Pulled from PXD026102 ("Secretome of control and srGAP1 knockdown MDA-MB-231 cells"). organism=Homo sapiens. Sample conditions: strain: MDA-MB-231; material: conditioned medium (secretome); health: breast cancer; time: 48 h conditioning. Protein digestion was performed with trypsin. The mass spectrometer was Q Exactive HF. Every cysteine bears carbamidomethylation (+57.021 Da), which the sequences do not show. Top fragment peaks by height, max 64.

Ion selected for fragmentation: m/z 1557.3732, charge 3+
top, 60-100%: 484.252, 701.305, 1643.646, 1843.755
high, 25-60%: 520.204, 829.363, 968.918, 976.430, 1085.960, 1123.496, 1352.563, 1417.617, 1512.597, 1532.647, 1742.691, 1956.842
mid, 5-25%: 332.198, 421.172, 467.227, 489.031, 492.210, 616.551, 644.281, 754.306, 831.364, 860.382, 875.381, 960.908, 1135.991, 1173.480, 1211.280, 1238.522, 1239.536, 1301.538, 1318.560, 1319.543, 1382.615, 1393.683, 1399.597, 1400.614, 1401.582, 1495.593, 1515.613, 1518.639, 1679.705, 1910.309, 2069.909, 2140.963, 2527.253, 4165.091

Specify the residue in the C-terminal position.
Proline, written P.

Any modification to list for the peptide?
Nope.

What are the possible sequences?
LMGSLDENSDQQVDFQEYAVFLALITVMCNDFFQGCPDRP
Confidence: very strong, 99%

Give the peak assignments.
| m/z | ion |
|---|---|
| 484.252 | y4 |
| 1643.646 | y13 |
| 1843.755 | y15 |
| 701.305 | y6 |
| 1512.597 | y12 |
| 1417.617 | b13 |
| 1123.496 | y9 |
| 976.430 | y8 |
| 1532.647 | b14 |
| 1956.842 | y16 |
| 1742.691 | y14 |
| 1352.563 | y11 |
| 520.204 | int. DFQE |
| 829.363 | y7 |
| 1318.560 | b12 |
| 1679.705 | b15 |
| 1400.614 | b13-NH3 |
| 644.281 | y5 |
| 2140.963 | y18 |
| 1239.536 | y10 13C |
| 1515.613 | b14-NH3 |
| 421.172 | int. QEY |
| 2069.909 | y17 |
| 1238.522 | y10 |
| 860.382 | b8 |
| 492.210 | int. QEYA |
| 1301.538 | b12-NH3 |
| 332.198 | int. FLA |
| 1399.597 | b13-H2O |
| 467.227 | y4-NH3 |
| 1173.480 | b11-NH3 |

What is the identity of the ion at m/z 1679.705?
At m/z 1679.705 the ion is b15, which denotes the first 15 residues (LMGSLDENSDQQVDF), charge 1+.

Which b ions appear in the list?
b8, b12, b13, b14 and b15.

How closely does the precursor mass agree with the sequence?
Taking 1557.3709 as the calculated m/z, the error equals +1.5 ppm.